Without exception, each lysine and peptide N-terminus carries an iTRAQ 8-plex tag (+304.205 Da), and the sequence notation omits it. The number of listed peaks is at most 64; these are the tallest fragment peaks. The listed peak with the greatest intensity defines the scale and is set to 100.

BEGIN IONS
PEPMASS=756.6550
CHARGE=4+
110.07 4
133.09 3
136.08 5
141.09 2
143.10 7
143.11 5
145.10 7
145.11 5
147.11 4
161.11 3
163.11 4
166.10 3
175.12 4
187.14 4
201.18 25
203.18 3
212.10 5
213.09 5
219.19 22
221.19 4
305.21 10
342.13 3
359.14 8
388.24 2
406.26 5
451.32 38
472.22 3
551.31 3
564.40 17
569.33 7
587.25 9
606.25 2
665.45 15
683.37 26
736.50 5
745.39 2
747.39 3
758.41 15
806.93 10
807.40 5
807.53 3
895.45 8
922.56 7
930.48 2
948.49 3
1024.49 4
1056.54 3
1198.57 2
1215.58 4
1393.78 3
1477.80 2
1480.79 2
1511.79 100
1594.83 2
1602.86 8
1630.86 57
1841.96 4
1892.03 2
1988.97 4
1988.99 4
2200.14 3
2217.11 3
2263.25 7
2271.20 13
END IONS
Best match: TYNPDESSKPNM[Oxidation]IDAATLK
Est. probability: 95%
PTMs: oxidation on M12 | Protein: Fibrinogen gamma chain (FGG, P02679) | Position in protein: 93-111
Identified fragments:
* 136.08 = imm. Y
* 212.10 = int. NP
* 213.09 = int. PD
* 305.21 = whole tag
* 342.13 = int. PDE
* 359.14 = int. PNM[Oxidation]
* 406.26 = b1
* 451.32 = y1
* 472.22 = int. PNM[Oxidation]I
* 551.31 = b2-H2O
* 564.40 = y2
* 569.33 = b2
* 587.25 = int. PNM[Oxidation]ID
* 665.45 = y3
* 683.37 = b3
* 806.93 = b9-H2O++
* 807.53 = y5
* 895.45 = b5
* 922.56 = y6
* 948.49 = int. PDESSK
* 1024.49 = b6
* 1393.78 = y10
* 1602.86 = a9
* 1630.86 = b9
* 1841.96 = b11
* 1988.99 = b12
* 2217.11 = b14

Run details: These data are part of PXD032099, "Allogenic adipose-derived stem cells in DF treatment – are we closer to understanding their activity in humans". Material from Homo sapiens was analysed. Experimental condition: material: wound scraping; clinical group: neuropathic diabetic foot ulcer. For digestion, trypsin was used. Acquisition was done on Q Exactive. The software merged each recognised isotope cluster into one peak at charge 1.